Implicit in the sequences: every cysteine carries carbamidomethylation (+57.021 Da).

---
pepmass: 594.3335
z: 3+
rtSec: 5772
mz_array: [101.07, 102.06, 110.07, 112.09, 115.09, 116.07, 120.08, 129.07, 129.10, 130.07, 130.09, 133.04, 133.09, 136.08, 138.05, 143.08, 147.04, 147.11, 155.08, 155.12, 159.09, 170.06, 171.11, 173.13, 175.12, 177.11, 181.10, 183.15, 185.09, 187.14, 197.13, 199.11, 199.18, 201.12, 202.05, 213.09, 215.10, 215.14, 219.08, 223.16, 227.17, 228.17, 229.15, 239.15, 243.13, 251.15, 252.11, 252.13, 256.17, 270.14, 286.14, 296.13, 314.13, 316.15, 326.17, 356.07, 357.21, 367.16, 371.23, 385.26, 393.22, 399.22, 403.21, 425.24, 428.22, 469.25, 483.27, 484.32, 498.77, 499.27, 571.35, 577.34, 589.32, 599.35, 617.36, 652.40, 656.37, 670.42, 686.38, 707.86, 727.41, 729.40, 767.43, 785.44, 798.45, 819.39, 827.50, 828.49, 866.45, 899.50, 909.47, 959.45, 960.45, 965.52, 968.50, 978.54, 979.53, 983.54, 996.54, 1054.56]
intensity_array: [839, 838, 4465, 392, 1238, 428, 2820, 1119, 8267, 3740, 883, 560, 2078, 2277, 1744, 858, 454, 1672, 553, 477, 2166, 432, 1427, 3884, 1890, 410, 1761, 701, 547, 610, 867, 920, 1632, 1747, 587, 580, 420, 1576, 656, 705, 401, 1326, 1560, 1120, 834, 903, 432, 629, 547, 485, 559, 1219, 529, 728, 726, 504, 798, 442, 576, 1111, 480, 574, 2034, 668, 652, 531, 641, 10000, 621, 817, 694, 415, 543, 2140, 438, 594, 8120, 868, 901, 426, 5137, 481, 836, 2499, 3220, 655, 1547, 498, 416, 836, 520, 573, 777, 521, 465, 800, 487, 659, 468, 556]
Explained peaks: 229.15: y2+, 385.26: y3+, 484.32: y4+, 599.35: y5+, 656.37: y6+, 727.41: y7+, 798.45: y8+, 899.50: y9+, 996.54: y10+, 498.77: y10++, 228.17: b2+, 357.21: b3+, 670.42: b6+, 785.44: b7+, 393.22: b7++, 983.54: b9+, 978.54: y10-H2O+, 979.53: y10-NH3+, 652.40: b6-H2O+, 767.43: b7-H2O+, 965.52: b9-H2O+, 483.27: b9-H2O++, 252.13: internal-PTA-H2O, 270.14: internal-PTA, 296.13: internal-DPT-H2O, 314.13: internal-DPT, 316.15: internal-TVD, 102.06: immonium E, 112.09: immonium R-NH3
Top hit: VKELTVDPTAAGDVRPI - firm
Chemical formula: C78H133N21O26
Explained intensity: 38%
Bond coverage: 12 of 16
Species: Homo sapiens
Neutral mass: 1779.979 Da
Order not shown by the fragments: V1-K2, L4-V6, P16-I17

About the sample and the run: The analysed material came from Homo sapiens. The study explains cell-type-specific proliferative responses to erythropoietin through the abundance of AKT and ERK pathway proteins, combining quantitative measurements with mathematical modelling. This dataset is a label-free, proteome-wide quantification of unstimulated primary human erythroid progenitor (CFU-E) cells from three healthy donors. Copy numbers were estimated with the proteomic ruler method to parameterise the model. Fragmentation was done with HCD.